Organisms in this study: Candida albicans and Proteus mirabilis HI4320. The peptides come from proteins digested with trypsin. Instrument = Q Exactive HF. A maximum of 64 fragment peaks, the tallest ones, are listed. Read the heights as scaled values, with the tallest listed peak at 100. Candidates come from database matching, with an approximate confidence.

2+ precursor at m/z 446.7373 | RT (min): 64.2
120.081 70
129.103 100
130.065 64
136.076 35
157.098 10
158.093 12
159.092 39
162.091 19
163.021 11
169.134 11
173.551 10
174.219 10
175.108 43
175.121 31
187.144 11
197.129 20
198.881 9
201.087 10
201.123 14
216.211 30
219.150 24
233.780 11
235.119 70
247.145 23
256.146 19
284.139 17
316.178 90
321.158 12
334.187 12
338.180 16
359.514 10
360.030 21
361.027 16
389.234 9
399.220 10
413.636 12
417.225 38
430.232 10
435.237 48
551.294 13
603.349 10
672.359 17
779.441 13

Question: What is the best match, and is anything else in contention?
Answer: HPVTPWGV
Posterior probability: 95%

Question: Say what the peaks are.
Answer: y2 175.108 | b2 235.119 | b3 334.187 | b4 435.237 | y2-H2O 157.098 | b3-H2O 316.178 | b4-H2O 417.225 | imm W 159.092

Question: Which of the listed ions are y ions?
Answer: y2.

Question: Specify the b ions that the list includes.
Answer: b2, b3 and b4.

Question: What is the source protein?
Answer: Large ribosomal subunit protein uL2 (rplB, B4F1I7, Proteus mirabilis), residues 243 to 250.